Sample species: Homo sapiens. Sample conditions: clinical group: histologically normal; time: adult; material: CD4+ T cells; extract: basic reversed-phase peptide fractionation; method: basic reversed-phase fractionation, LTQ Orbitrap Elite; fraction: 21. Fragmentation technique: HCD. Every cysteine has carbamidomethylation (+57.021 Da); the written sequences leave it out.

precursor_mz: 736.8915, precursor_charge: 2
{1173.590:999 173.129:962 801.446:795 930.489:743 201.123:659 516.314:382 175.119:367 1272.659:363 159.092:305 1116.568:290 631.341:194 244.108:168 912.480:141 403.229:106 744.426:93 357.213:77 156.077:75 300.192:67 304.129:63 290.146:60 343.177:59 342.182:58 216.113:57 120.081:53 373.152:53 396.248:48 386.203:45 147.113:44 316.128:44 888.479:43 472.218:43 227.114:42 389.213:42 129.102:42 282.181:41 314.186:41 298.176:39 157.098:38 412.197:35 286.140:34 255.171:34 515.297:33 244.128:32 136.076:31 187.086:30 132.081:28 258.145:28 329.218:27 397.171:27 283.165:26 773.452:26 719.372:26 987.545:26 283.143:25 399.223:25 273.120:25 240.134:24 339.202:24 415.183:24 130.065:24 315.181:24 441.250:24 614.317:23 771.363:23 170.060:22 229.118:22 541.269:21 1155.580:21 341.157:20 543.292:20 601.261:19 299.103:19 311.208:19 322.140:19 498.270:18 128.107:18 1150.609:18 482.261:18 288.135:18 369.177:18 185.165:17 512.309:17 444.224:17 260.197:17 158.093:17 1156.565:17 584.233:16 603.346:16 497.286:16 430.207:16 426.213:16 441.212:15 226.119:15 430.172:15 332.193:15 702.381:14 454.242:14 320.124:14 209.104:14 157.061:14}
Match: SIVGWEGLDILDR - 99%
Modified residues: none; Calculated mass: 1471.7671 Da; Mass error: +0.9 ppm; Intensity explained: 83%; Backbone bonds with an ion: 11 of 12; Protein: Spermatogenesis-associated protein 13 (SPATA13, Q96N96); Protein positions: 440-452; Protein's organism: Homo sapiens; Order not shown by the fragments: S1-I2
Peak identities:
129.102 → internal VG-CO
157.098 → internal VG
158.093 → y1-NH3
159.092 → immonium W
173.129 → a2
175.119 → y1
201.123 → b2
216.113 → internal GW-CO
229.118 → internal LD
244.108 → internal GW
273.120 → y2-NH3
282.181 → b3-H2O
286.140 → internal GLD
288.135 → internal WE-CO
290.146 → y2
300.192 → b3
316.128 → internal WE
329.218 → a4
339.202 → b4-H2O
343.177 → internal VGW
357.213 → b4
373.152 → internal GWE
386.203 → y3-NH3
399.223 → internal GLDI
403.229 → y3
415.183 → internal EGLD
430.172 → internal GWEG
472.218 → internal VGWE
515.297 → a5
516.314 → y4
543.292 → b5
614.317 → y5-NH3
631.341 → y5
744.426 → y6
801.446 → y7
912.480 → y8-H2O
930.489 → y8
1116.568 → y9
1155.580 → y10-H2O
1156.565 → y10-NH3
1173.590 → y10
1272.659 → y11